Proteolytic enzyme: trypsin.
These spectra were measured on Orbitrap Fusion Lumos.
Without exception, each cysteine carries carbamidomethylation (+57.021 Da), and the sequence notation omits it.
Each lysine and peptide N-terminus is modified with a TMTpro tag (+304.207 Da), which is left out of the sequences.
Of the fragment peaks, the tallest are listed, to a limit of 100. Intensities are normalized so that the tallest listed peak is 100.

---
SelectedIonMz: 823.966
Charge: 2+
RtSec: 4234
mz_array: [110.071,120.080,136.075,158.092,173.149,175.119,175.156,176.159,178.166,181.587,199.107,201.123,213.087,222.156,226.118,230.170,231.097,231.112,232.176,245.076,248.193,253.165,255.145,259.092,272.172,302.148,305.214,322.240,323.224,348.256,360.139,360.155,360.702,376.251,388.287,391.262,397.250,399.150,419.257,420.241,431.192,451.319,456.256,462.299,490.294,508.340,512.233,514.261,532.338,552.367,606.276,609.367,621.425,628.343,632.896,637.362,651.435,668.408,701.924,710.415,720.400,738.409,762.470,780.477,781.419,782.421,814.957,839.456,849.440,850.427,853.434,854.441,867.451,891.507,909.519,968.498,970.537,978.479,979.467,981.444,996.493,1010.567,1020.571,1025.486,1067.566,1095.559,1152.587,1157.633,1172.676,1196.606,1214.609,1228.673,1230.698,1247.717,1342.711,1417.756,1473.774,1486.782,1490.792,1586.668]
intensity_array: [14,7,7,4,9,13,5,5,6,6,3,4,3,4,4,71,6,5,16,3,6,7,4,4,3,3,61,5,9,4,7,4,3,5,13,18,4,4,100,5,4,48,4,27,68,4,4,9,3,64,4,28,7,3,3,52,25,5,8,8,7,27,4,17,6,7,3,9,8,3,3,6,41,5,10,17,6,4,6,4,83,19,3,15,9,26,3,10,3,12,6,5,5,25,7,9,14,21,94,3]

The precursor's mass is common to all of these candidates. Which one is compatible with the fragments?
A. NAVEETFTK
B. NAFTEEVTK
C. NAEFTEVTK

Select B (NAFTEEVTK).

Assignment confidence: 99%
Interpreted peaks:
- 120.080: Imm-F
- 201.123: VT internal
- 213.087: TE-H2O internal
- 231.097: TE internal
- 259.092: EE internal
- 305.214: cleaved tag
- 360.139: TEE internal
- 391.262: a1
- 419.257: b1
- 451.319: y1
- 462.299: a2
- 490.294: b2
- 552.367: y2
- 609.367: a3
- 637.362: b3
- 651.435: y3
- 710.415: a4
- 720.400: b4-H2O
- 738.409: b4
- 762.470: y4-H2O
- 780.477: y4
- 814.957: precursor-H2O++
- 839.456: a5
- 849.440: b5-H2O
- 850.427: b5-NH3
- 867.451: b5
- 891.507: y5-H2O
- 909.519: y5
- 968.498: a6
- 978.479: b6-H2O
- 979.467: b6-NH3
- 996.493: b6
- 1010.567: y6
- 1067.566: a7
- 1095.559: b7
- 1157.633: y7
- 1196.606: b8
- 1228.673: y8